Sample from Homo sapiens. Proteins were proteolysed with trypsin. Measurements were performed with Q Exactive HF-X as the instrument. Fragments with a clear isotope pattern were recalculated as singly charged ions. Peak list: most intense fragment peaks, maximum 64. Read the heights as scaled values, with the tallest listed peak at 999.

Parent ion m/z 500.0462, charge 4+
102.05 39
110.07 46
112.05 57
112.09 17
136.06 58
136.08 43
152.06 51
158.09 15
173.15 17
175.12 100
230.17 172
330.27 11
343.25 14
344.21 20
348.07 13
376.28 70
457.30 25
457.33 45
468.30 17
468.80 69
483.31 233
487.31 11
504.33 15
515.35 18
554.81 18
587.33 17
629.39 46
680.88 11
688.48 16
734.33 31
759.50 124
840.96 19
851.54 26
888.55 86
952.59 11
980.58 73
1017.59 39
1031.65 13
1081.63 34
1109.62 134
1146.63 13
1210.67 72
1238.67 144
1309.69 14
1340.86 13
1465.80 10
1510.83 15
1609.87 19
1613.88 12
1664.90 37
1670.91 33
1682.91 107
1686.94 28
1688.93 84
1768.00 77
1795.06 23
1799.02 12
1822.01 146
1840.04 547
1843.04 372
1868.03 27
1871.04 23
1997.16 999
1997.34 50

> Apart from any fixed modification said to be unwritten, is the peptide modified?
The answer is yes: a TMT 6/10/11-plex tag on the N-terminus, a TMT 6/10/11-plex tag on K2 and a TMT 6/10/11-plex tag on K9.

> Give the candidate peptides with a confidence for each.
(+229.16)-TK(+229.16)YEEEINK(+229.16)R, probability 99%

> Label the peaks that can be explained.
175.12: y1
759.50: y4
888.55: y5
1017.59: y6
1146.63: y7
1309.69: y8
688.48: b2
851.54: b3
980.58: b4
1109.62: b5
1238.67: b6
1465.80: b8
158.09: y1-NH3
515.35: y2-NH3
629.39: y3-NH3
952.59: a4
1081.63: a5
1210.67: a6
1997.16: prec
102.05: imm. E
112.09: imm. R-NH3
136.08: imm. Y
230.17: tag ion